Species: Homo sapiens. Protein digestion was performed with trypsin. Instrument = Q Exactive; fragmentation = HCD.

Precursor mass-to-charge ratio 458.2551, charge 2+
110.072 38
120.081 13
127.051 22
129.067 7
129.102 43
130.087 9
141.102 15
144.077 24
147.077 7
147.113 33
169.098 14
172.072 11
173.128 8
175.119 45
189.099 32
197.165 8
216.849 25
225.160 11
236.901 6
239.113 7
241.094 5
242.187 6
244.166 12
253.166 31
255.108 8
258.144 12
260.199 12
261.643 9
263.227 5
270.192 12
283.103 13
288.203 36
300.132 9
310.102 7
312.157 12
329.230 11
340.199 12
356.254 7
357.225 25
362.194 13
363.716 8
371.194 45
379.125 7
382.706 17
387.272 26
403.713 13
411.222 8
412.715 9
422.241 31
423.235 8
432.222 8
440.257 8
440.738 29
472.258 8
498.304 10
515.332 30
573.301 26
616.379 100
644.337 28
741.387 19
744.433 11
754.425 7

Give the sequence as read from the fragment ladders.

Precursor neutral mass is 914.496 Da (m/z 458.2551, charge state 2+).

The y series is read from the C-terminus and starts from water plus a proton (19.018):
y1 175.119: +156.101 = R
y2 288.203: +113.084 = L/I
y3 387.272: +99.069 = V
y4 515.332: +128.060 = Q
y5 616.379: +101.047 = T
y6 744.433: +128.054 = Q
MH+ minus the last y ion: 171.07 = N with the terminal +57.02

b series, read from the N-terminus, beginning at a proton (1.007):
b1 172.072: +171.065 = N with the terminal +57.02
b2 300.132: +128.060 = Q
b(n) 741.387: +441.255 = a gap, not read here
Step from the last b ion to MH+ less water: 156.11 = R

The peptide comes out as [+57.0215]-NQTQVLR, calculated mass 914.493 Da. Caveat: nothing in these steps tells L from I.

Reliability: highly likely, 90%
What each peak is: 144.08 is a(1); 172.07 is b(1); 175.12 is y(1); 270.19 is y(2)-H2O; 283.10 is b(2)-NH3; 288.20 is y(2); 300.13 is b(2); 363.72 is y(6)-H2O 2+; 387.27 is y(3); 498.30 is y(4)-NH3; 515.33 is y(4); 616.38 is y(5); 741.39 is b(6); 744.43 is y(6)